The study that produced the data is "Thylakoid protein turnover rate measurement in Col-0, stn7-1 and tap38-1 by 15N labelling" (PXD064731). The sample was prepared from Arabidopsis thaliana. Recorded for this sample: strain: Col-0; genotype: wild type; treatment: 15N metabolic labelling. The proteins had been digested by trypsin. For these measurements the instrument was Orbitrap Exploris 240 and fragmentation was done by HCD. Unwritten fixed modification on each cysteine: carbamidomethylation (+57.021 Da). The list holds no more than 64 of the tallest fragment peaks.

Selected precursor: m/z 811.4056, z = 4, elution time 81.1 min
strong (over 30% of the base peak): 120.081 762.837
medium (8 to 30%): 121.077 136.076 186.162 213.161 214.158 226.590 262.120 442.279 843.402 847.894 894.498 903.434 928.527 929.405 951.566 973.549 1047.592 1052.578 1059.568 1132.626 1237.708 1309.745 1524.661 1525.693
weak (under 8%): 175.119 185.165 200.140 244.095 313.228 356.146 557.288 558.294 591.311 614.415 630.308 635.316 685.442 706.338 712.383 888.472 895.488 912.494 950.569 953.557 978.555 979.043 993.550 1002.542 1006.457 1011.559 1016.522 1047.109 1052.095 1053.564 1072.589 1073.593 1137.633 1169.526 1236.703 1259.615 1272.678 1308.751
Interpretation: IHLNSFLSVFNIYGLPEEYYHDSELSR
Chance of being right: 99%
Modified residues: none | Theoretical neutral mass: 3241.5720 Da | Error: +6.6 ppm | Explained intensity: 44% | Bonds covered: 12 of 26 | Measured neutral mass: 3241.593 Da | Residues the ladder does not order: I1-F6, L7-S8, F10-N11, I12-Y13, G14-L15, P16-E18, S23-S26
Annotation:
ion	m/z
immonium F	120.081
immonium Y	136.076
y1	175.119
int FN	262.120
int PEE	356.146
y5	591.311
y6	706.338
b6	712.383
y12^2+	762.837
y7	843.402
y14^2+	847.894
b8-H2O	894.498
b8	912.494
b9-H2O	993.550
y8	1006.457
b9	1011.559
y9	1169.526
b11	1272.678
y12	1524.661